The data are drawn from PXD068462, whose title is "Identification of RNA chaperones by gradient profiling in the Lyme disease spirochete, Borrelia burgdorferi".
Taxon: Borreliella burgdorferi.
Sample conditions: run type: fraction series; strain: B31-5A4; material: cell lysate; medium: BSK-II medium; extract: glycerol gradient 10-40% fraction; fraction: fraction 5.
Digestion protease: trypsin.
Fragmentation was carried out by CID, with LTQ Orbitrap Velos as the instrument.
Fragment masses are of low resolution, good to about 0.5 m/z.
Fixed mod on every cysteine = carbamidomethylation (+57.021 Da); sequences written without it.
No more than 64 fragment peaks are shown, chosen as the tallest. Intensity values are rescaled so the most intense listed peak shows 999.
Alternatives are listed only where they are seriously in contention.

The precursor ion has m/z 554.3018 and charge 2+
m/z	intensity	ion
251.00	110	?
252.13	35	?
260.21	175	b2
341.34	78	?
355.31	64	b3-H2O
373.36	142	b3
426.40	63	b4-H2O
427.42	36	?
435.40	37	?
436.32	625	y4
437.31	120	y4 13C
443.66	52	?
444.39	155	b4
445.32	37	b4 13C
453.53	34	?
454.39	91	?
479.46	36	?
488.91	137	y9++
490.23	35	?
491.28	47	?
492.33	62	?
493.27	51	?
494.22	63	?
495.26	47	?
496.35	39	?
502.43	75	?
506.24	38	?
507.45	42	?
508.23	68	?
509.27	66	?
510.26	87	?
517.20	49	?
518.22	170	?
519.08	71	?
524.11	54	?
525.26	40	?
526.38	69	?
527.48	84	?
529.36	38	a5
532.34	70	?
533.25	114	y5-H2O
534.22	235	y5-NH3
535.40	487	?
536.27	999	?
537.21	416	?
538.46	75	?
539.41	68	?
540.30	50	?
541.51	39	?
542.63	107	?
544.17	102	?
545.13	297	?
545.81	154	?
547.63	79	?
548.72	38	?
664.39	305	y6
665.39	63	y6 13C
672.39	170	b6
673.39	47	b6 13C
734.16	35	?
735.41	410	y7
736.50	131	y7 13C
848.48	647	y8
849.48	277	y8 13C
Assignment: MKLAIN(deam)GFGR
Reliability: 98%
Source protein: Glyceraldehyde-3-phosphate dehydrogenase (gap, P46795)
Organism: Borreliella burgdorferi
Measured neutral mass: 1106.589 Da
Residues whose order the peaks leave open: I5-N6, G7-R10